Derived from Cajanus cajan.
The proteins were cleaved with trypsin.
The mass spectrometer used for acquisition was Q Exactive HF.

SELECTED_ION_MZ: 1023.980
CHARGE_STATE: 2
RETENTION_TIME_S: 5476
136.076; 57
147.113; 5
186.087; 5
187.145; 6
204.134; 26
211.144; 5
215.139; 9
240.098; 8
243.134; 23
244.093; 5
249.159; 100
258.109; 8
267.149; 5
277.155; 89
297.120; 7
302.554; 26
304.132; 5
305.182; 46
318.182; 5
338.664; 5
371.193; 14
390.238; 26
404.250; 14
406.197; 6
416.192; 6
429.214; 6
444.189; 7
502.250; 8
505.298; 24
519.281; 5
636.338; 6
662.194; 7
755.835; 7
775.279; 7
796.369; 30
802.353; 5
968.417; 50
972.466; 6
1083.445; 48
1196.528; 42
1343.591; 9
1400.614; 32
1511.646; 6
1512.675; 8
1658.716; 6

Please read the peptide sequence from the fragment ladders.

At charge 2+, a precursor m/z of 1023.980 gives a neutral mass of 2045.945 Da.

y ions: C-terminus first, starting mass water plus a proton (19.018):
y1 147.113: +128.095 = K
y2 204.134: +57.021 = G
y3 305.182: +101.048 = T
y4 404.250: +99.068 = V
y5 505.298: +101.048 = T
y6 636.338: +131.040 = M
y7 796.369: +160.031 = C(+57.02)
y9 968.417: +172.048 = possibly D + G (order not shown)
y10 1083.445: +115.028 = D
y11 1196.528: +113.083 = L/I
y12 1343.591: +147.063 = F
y13 1400.614: +57.023 = G
Subtract the last y ion from the whole peptide (MH+): 646.34 = a gap, left open

b-ion series, N-terminus onward, starting at 1.007 (a proton):
b2 277.155: +276.148 = possibly L/I + Y (order not shown)
b3 390.238: +113.083 = L/I
b4 519.281: +129.043 = E

Joining the ladders at b 519.281 and y 1400.614: 128.07 = Q

The steps fix <276.148>LEQGFLD<172.048>C(cam)MTVTGK, where a mass stands for residues that they leave open. Any L could be I.

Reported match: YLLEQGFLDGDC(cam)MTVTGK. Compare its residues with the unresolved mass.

- YL: calculated 276.147, observed 276.148
- GD: calculated 172.048, observed 172.048
Whole peptide: calculated 2045.944 Da, measured 2045.945.

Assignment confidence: confident
Peak annotations: 249.159: a2 | 277.155: b2 | 136.076: Imm-Y | 968.417: y9 | 1083.445: y10 | 305.182: y3 | 1196.528: y11 | 1400.614: y13 | 796.369: y7 | 204.134: y2 | 390.238: b3 | 505.298: y5 | 243.134: internal-LE | 404.250: y4 | 371.193: internal-LEQ | 1343.591: y12 | 215.139: internal-LE-CO | 240.098: internal-EQ-H2O | 258.109: internal-EQ | 755.835: y14-H2O++ | 636.338: y6 | 1511.646: y14-NH3 | 519.281: b4 | 147.113: y1 | 318.182: internal-GFL | 186.087: internal-QG